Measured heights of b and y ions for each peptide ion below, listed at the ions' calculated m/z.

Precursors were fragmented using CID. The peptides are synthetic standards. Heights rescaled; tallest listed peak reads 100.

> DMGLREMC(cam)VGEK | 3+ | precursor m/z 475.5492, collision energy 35
247.075|7 b2
304.096|1 b3
333.177|2 y3
417.180|1 b4
432.245|2 y4
504.734|4 y8(2+)
561.276|4 y9(2+)
589.786|100 y10(2+)
592.276|4 y5
639.767|1 b11(2+)

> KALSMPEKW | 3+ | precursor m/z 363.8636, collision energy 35
200.139|6 b2
266.152|7 b5(2+)
280.147|100 y4(2+)
400.255|18 b4
443.247|1 b8(2+)
462.235|2 y3
531.296|39 b5
559.287|47 y4

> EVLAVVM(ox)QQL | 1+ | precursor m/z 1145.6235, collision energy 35
388.219|3 y3
512.308|3 b5
535.254|12 y4
611.376|5 b6
634.323|10 y5
733.391|6 y6
758.412|9 b7
804.428|8 y7
886.470|17 b8
917.512|12 y8
1014.529|100 b9
1016.581|3 y9

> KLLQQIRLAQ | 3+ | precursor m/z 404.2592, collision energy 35
147.076|16 y1
218.114|5 y2
242.186|9 b2
300.695|2 y5(2+)
306.197|11 b5(2+)
331.198|6 y3
355.270|13 b3
362.739|7 b6(2+)
364.724|6 y6(2+)
428.754|1 y7(2+)
440.790|14 b7(2+)
483.329|11 b4
485.296|3 y8(2+)
487.299|33 y4
497.332|31 b8(2+)
532.851|100 b9(2+)
541.838|21 y9(2+)
600.383|13 y5
611.388|16 b5
728.441|3 y6

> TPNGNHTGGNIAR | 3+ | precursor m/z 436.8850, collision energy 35
175.119|4 y1
199.108|21 b2
246.156|8 y2
311.141|15 b6(2+)
344.690|23 y7(2+)
359.240|15 y3
361.664|26 b7(2+)
390.175|4 b8(2+)
413.220|6 y8(2+)
418.686|19 b9(2+)
470.241|4 y9(2+)
473.283|4 y4
475.707|4 b10(2+)
484.215|2 b5
498.752|25 y10(2+)
530.305|13 y5
532.249|4 b11(2+)
555.774|100 y11(2+)
587.326|42 y6
604.300|36 y12(2+)
621.274|11 b6
688.374|11 y7

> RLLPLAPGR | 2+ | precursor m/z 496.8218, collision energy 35
175.119|18 y1
232.140|1 y2
240.668|1 b4(2+)
270.192|7 b2
305.687|8 y6(2+)
329.193|22 y3
362.229|2 y7(2+)
381.255|1 b7(2+)
383.277|23 b3
400.230|15 y4
409.766|2 b8(2+)
418.771|4 y8(2+)
480.329|7 b4
513.314|6 y5
593.413|24 b5
610.367|73 y6
664.450|100 b6
723.451|35 y7
818.525|24 b8
836.535|48 y8

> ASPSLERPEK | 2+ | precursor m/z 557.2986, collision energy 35
373.208|3 y3
478.264|100 y8(2+)
521.780|6 y9(2+)
529.309|6 y4
585.288|1 b6
658.352|5 y5
741.389|3 b7
771.436|3 y6
858.468|3 y7
955.521|4 y8
967.484|2 b9

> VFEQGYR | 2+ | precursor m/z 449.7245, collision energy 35
175.119|2 y1
247.144|35 b2
326.656|2 y5(2+)
338.182|3 y2
376.187|9 b3
395.204|15 y3
400.190|9 y6(2+)
504.245|5 b4
523.262|21 y4
561.267|1 b5
652.305|100 y5
724.330|2 b6
799.373|12 y6

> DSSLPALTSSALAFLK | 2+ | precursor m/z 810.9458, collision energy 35
260.197|2 y2
290.098|3 b3
403.182|8 b4
407.265|8 y3
478.302|8 y4
571.272|2 b6
591.386|4 y5
609.858|44 y12(2+)
662.424|5 y6
666.400|14 y13(2+)
684.356|9 b7
709.916|2 y14(2+)
749.456|10 y7
785.404|6 b8
836.488|16 y8
872.436|2 b9
937.535|30 y9
959.468|2 b10
1030.505|1 b11
1050.619|9 y10
1121.656|4 y11
1143.589|4 b12
1214.626|5 b13
1218.709|100 y12
1331.793|1 y13
1361.695|3 b14
1474.779|2 b15

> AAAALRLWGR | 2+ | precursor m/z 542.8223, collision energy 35
175.119|33 y1
214.119|39 b3
232.140|18 y2
285.156|27 b4
334.216|1 b7(2+)
344.206|4 y5(2+)
398.240|14 b5
400.748|24 y6(2+)
418.220|52 y3
427.256|11 b8(2+)
436.267|24 y7(2+)
455.767|14 b9(2+)
471.785|38 y8(2+)
507.304|31 y9(2+)
531.304|100 y4
554.341|32 b6
667.425|23 b7
687.405|7 y5
800.489|7 y6
853.504|45 b8
871.526|16 y7
910.526|74 b9
942.563|2 y8

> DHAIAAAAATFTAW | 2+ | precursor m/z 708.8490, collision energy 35
205.097|15 y1
276.134|30 y2
324.130|10 b3
377.182|25 y3
437.214|20 b4
447.227|10 b10(2+)
508.251|20 b5
520.762|10 b11(2+)
524.250|50 y4
571.285|70 b12(2+)
579.289|35 b6
606.804|60 b13(2+)
625.298|65 y5
650.326|55 b7
651.336|15 y13(2+)
696.335|25 y6
721.363|70 b8
767.372|35 y7
792.400|100 b9
838.409|30 y8
893.448|65 b10
909.446|15 y9
980.484|20 y10
1040.516|20 b11
1141.564|70 b12
1212.601|40 b13